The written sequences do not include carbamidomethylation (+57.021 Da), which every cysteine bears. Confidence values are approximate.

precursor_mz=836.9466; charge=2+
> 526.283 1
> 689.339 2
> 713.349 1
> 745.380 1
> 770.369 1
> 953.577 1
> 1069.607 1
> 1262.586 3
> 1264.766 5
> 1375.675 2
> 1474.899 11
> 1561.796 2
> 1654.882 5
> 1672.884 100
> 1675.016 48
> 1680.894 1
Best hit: IALIDK[hydroxyisobutyryl]YGHHTYR (very low, 35%)
Observed mass: 1671.879 Da
Explained peaks: precursor+ at 1672.88, y9+ at 1262.59, y10+ at 1375.68, y6+ at 770.37, y5+ at 713.35

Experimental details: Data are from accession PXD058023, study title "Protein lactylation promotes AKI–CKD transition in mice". The origin of the sample is Mus musculus. Sample conditions: material: kidney. Enzyme used for proteolysis: trypsin. Run on timsTOF Pro. Note that fragments of known charge are reported as if singly charged.